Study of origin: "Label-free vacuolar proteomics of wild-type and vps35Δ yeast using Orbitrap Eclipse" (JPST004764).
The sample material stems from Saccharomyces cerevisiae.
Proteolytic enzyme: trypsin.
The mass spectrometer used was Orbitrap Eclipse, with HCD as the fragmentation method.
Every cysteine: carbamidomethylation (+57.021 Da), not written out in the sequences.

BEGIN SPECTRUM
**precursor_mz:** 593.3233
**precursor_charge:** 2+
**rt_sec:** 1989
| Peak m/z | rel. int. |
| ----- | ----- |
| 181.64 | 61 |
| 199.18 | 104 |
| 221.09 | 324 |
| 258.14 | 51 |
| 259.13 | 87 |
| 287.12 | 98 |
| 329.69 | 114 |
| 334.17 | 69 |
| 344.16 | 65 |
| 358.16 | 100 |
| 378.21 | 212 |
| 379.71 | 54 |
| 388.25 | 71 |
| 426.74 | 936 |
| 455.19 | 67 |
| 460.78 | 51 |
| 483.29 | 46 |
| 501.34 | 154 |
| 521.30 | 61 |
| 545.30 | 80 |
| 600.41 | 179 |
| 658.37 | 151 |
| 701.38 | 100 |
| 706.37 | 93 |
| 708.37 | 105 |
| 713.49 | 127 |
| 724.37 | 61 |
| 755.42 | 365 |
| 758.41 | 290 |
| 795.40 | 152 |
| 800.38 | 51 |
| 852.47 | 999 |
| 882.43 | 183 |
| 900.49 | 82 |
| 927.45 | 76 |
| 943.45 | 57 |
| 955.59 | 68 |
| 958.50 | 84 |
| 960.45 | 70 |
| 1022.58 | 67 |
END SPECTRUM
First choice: YGLPPHFNIK (0.99)
Mods: none; Theoretical neutral mass: 1184.6342 Da; Intensity explained: 56%; Cleavages seen: 6 of 9; Protein match: V-type proton ATPase subunit C (VMA5, P31412); Precursor neutral mass: 1184.632 Da; Order not fixed by the main ion series: F7-K10
Annotation: b2+ at 221.09 | y5++ at 329.69 | b3+ at 334.17 | y6++ at 378.21 | y7++ at 426.74 | y8++ at 483.29 | y4+ at 521.30 | y5+ at 658.37 | int PPHFNI at 706.37 | y6+ at 755.42 | y7+ at 852.47 | y9+ at 1022.58
Likely also present: ETNQLVLLQK/2 at m/z 593.35, with y3+ at 388.25 | y4+ at 501.34 | y5+ at 600.41 | y6+ at 713.49 | y8+ at 955.59